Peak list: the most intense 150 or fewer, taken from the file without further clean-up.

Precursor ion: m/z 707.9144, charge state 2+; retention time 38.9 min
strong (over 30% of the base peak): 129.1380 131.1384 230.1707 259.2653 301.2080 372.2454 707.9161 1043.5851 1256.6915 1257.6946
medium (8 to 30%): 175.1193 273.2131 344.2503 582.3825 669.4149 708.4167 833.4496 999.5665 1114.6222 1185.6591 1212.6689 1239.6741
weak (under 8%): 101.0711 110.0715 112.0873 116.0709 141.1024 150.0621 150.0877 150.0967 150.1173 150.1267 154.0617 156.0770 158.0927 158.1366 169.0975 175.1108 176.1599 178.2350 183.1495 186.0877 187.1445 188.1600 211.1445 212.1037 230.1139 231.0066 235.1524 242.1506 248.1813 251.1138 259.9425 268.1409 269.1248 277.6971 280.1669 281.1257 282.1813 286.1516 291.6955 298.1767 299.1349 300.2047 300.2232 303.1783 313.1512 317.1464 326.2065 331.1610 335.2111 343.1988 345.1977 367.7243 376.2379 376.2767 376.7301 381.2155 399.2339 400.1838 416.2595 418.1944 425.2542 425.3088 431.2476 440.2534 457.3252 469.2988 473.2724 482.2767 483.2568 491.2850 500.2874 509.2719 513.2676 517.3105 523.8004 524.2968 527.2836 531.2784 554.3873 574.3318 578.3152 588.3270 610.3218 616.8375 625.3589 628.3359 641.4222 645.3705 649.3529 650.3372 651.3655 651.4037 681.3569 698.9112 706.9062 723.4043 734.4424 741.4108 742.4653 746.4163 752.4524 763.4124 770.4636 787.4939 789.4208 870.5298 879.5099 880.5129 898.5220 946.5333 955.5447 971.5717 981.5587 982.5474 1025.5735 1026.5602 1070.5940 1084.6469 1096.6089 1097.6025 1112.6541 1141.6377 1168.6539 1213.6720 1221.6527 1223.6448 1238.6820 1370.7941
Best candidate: (+229.16)-AAPISTQTLQR
Confidence in the match: 99%
Could also be: none
Molecular formula: C58[13C]4H108N17[15N]O19
Calculated mass: 1413.8143 Da
Bonds covered: 10 of 10
Taxon: Bacillus subtilis
Precursor neutral mass: 1413.814 Da
Explained peaks: y1 = 175.1193; y2 = 303.1783; y3 = 416.2595; y4 = 517.3105; y5 = 645.3705; y6 = 746.4163; y7 = 833.4496; y8 = 946.5333; y9 = 1043.5851; y10 = 1114.6222; b1 = 301.2080; b2 = 372.2454; b3 = 469.2988; b4 = 582.3825; b5 = 669.4149; b6 = 770.4636; b7 = 898.5220; b8 = 999.5665; b9 = 1112.6541; y1-NH3 = 158.0927; y2-NH3 = 286.1516; y3-NH3 = 399.2339; y4-NH3 = 500.2874; y9-H2O = 1025.5735; y9-NH3 = 1026.5602; y10-H2O = 1096.6089; y10-NH3 = 1097.6025; b5-H2O = 651.4037; b6-H2O = 752.4524; b8-H2O = 981.5587; b8-NH3 = 982.5474; a1 = 273.2131; a2 = 344.2503; a4 = 554.3873; a5 = 641.4222; a6 = 742.4653; a7 = 870.5298; a8 = 971.5717; precursor-H2O^2 = 698.9112; precursor^2 = 707.9161; AP-CO internal = 141.1024; AP internal = 169.0975; PI-CO internal = 183.1495; PI internal = 211.1445; TQ-H2O internal = 212.1037; TQ internal = 230.1139; LQ internal = 242.1506; PIS-H2O internal = 280.1669; API internal = 282.1813; PIS internal = 298.1767; STQ-H2O internal = 299.1349; TQT-H2O internal = 313.1512; STQ internal = 317.1464; TQT internal = 331.1610; QTL internal = 343.1988; STQT internal = 418.1944; PISTQ internal = 527.2836; PISTQT internal = 628.3359; Q immonium = 101.0711; R-NH3 immonium = 112.0873; intact tag = 230.1707; reporter ion = 129.1380; reporter ion = 131.1384; precursor^2 M+1 = 708.4167

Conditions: This sample is of Bacillus subtilis PY79 origin. Conditions of this sample: strain: PY79; material: mature spores; extract: high pH reversed-phase peptide fraction; fraction: 6. The protease here was trypsin. What were the spectra measured on? Orbitrap Fusion.